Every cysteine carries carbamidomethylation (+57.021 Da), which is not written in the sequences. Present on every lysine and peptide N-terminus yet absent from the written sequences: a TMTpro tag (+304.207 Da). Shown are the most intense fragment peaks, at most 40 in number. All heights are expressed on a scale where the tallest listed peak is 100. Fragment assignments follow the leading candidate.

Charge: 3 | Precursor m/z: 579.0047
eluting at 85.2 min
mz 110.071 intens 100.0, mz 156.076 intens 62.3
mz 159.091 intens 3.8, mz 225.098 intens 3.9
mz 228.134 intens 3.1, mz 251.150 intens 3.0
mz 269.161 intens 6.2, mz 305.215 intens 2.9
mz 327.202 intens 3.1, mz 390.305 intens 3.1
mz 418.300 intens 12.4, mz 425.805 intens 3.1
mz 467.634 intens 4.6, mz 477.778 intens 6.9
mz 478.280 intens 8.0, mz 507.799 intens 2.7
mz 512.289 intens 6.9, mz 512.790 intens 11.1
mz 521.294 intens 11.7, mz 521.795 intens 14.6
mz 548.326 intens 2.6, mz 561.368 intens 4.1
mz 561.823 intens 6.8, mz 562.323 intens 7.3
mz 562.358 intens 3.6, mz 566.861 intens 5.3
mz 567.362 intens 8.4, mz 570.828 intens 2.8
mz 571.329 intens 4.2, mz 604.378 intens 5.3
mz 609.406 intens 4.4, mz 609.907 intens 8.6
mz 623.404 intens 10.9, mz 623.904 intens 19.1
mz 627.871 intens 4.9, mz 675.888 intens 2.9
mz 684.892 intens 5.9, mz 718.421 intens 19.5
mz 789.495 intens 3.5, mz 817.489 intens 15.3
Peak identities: y1 156.08, y2 269.16, b1 418.30, b2 604.38, b3 718.42, b4 817.49, b5^2+ 477.78, b6^2+ 521.29, b7^2+ 570.83, y2-H2O 251.15, b6-H2O^2+ 512.29, b7-H2O^2+ 561.82, a1 390.31, a4 789.50, int(HS) 225.10, int(LN) 228.13, int(VLN) 327.20, imm. H 110.07, imm. W 159.09, whole tag 305.22, b5^2+ iso1 478.28, b6^2+ iso1 521.80, b7-H2O^2+ iso1 562.32
Hits: {"IWNVHSVLNVLH": "99%"}
Modifications: only the fixed ones | Chemical formula: C75[13C]7H128N20[15N]2O19 | Error: +1.2 ppm | Backbone bonds with an ion: 9 of 11 | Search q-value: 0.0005 | Protein's organism: Homo sapiens | Observed mass: 1733.992 Da | Cleavage: one end was not made by the enzyme

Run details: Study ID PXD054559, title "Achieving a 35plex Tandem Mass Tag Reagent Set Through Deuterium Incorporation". The sample was prepared from Homo sapiens. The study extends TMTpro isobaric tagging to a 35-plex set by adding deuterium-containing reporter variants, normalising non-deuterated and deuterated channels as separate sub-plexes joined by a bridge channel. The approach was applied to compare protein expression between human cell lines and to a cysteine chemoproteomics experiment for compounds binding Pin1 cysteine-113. Cell lysis in 8 M urea/EPPS, reduction (TCEP), alkylation (iodoacetamide), chloroform-methanol precipitation, Lys-C/trypsin digestion, TMTpro/TMTproD labelling with bridge channel, pooling, Sep-Pak desalting; Orbitrap Exploris 480 / Eclipse LC-MS/MS. Sample conditions: material: cells. Enzyme: trypsin. Precursor fragmentation: HCD.